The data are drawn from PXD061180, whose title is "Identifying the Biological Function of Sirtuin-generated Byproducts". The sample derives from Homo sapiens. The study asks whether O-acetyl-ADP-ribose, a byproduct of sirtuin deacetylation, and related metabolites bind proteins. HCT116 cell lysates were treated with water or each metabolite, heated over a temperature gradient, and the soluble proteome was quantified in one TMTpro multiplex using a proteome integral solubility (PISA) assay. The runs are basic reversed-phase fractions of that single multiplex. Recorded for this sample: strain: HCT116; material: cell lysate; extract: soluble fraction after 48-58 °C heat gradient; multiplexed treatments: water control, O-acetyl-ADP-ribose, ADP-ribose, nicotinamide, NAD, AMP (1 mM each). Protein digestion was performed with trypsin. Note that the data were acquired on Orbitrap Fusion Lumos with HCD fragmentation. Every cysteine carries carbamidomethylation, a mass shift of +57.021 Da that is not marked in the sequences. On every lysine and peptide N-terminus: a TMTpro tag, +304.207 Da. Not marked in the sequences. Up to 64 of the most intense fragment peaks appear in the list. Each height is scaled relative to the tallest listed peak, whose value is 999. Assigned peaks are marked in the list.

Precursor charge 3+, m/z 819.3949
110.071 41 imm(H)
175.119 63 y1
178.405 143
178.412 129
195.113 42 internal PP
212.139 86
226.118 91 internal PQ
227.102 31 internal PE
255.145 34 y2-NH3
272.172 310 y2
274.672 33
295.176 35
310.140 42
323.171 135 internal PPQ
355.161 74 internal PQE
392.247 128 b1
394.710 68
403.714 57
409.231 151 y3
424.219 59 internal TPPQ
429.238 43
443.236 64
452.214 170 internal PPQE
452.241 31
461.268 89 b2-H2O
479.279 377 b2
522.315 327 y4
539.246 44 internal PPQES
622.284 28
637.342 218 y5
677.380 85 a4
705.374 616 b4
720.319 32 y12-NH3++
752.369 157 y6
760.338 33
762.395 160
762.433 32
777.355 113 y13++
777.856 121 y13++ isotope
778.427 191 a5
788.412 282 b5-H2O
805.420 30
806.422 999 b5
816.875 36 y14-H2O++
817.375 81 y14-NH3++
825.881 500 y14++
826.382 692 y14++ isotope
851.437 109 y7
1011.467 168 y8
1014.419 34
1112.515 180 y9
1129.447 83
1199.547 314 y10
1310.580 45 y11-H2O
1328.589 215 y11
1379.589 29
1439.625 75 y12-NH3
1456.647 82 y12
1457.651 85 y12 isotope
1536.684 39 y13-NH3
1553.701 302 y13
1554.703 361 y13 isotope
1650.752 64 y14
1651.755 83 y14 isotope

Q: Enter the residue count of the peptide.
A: Peptide length = 19 residues.

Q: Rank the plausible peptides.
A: SSPETPPQESTCVDDIHPR
Reliability: very strong

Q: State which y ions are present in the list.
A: y1, y2, y3, y4, y5, y6, y7, y8, y9, y10, y11, y12, y13 and y14.

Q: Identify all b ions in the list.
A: b1, b2, b4 and b5.

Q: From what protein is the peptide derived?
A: Phosphatidylinositide phosphatase SAC2 (INPP5F, Q9Y2H2), residues 257 to 275.